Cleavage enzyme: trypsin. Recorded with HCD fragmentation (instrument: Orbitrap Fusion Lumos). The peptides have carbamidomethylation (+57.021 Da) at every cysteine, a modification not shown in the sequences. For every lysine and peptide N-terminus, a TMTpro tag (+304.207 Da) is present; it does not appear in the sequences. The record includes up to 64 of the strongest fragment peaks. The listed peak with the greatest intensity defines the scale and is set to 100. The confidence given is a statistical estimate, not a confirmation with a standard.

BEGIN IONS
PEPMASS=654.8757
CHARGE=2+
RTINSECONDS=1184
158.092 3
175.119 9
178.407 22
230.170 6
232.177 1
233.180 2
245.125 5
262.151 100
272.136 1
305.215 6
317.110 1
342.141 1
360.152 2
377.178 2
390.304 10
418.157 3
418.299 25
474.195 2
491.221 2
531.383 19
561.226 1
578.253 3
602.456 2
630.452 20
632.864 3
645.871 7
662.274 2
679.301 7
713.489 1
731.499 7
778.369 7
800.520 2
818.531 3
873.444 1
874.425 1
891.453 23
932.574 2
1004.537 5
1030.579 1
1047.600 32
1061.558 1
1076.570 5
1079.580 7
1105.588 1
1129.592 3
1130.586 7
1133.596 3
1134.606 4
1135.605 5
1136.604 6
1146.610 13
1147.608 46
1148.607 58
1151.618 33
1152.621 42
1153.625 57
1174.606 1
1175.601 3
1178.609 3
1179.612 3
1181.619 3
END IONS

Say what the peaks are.
175.119 is y1 +R; 262.151 is y2 +S; 377.178 is y3 +D; 491.221 is y4 +N; 578.253 is y5 +S; 679.301 is y6 +T; 778.369 is y7 +V; 891.453 is y8 +L; 418.299 is b1 +I; 531.383 is b2 +L; 630.452 is b3 +V; 731.499 is b4 +T; 818.531 is b5 +S; 932.574 is b6 +N; 1047.600 is b7 +D; 158.092 is y1-NH3; 245.125 is y2-NH3; 360.152 is y3-NH3; 474.195 is y4-NH3; 561.226 is y5-NH3; 662.274 is y6-NH3; 873.444 is y8-H2O; 874.425 is y8-NH3; 713.489 is b4-H2O; 800.520 is b5-H2O; 1030.579 is b7-NH3; 390.304 is a1; 602.456 is a3; 645.871 is p-H2O^2+; 317.110 is internal SND; 418.157 is internal TSND; 305.215 is tag ion

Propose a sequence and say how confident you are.
ILVTSNDSR [confident, 99%]

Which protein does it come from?
WD repeat-containing protein 44 (WDR44, Q5JSH3), residues 757 to 765.

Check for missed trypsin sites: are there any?
None.

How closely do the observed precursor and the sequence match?
From the calculated m/z, 654.8758, an error of -0.1 ppm follows.

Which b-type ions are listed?
b1, b2, b3, b4, b5, b6 and b7.